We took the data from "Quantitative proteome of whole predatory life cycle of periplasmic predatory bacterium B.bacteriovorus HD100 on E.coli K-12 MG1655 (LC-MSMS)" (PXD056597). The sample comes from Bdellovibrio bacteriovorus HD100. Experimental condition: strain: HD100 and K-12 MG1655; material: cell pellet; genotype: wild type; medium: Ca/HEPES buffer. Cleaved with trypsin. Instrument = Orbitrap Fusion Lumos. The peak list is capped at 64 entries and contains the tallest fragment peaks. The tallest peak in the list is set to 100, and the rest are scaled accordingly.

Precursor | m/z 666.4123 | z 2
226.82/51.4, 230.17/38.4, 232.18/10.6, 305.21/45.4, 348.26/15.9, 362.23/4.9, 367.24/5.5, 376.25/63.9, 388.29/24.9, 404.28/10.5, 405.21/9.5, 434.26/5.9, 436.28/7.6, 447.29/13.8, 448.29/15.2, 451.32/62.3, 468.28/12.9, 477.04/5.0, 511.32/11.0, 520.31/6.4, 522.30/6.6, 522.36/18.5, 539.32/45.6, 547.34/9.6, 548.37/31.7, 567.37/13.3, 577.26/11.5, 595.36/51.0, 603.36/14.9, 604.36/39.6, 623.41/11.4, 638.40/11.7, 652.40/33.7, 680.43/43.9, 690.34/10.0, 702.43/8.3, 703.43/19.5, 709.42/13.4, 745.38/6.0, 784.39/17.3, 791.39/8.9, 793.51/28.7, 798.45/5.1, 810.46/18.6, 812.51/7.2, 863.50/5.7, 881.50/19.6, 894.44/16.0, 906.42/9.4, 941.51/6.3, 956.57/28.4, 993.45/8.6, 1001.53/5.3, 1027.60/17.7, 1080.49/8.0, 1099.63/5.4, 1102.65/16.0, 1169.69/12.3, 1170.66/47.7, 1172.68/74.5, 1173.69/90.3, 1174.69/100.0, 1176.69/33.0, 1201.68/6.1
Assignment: (tmtpro)-AYLGTAK(tmtpro)
Assignment confidence: 0.99
PTMs: a TMTpro tag on the N-terminus and a TMTpro tag on K7; Calculated mass: 1330.8106 Da; Precursor mass error: -0.4 ppm; Matched intensity: 33%; Cleavages seen: 6 of 6; Protein match: Probable outer membrane protein (ompA, Q6MK00); Species: Bdellovibrio bacteriovorus; Residues whose order the peaks leave open: none
What each peak is:
226.82/51.4 [?], 230.17/38.4 [?], 232.18/10.6 [?], 305.21/45.4 [intact tag], 348.26/15.9 [a1], 362.23/4.9 [?], 367.24/5.5 [?], 376.25/63.9 [b1], 388.29/24.9 [?], 404.28/10.5 [?], 405.21/9.5 [?], 434.26/5.9 [?], 436.28/7.6 [?], 447.29/13.8 [?], 448.29/15.2 [?], 451.32/62.3 [y1], 468.28/12.9 [?], 477.04/5.0 [?], 511.32/11.0 [a2], 520.31/6.4 [?], 522.30/6.6 [?], 522.36/18.5 [y2], 539.32/45.6 [b2], 547.34/9.6 [?], 548.37/31.7 [?], 567.37/13.3 [?], 577.26/11.5 [?], 595.36/51.0 [?], 603.36/14.9 [?], 604.36/39.6 [?], 623.41/11.4 [y3], 638.40/11.7 [?], 652.40/33.7 [b3], 680.43/43.9 [y4], 690.34/10.0 [?], 702.43/8.3 [?], 703.43/19.5 [?], 709.42/13.4 [b4], 745.38/6.0 [?], 784.39/17.3 [?], 791.39/8.9 [?], 793.51/28.7 [y5], 798.45/5.1 [?], 810.46/18.6 [b5], 812.51/7.2 [?], 863.50/5.7 [b6-H2O], 881.50/19.6 [b6], 894.44/16.0 [?], 906.42/9.4 [?], 941.51/6.3 [?], 956.57/28.4 [y6], 993.45/8.6 [?], 1001.53/5.3 [?], 1027.60/17.7 [?], 1080.49/8.0 [?], 1099.63/5.4 [?], 1102.65/16.0 [?], 1169.69/12.3 [?], 1170.66/47.7 [?], 1172.68/74.5 [?], 1173.69/90.3 [?], 1174.69/100.0 [?], 1176.69/33.0 [?], 1201.68/6.1 [?]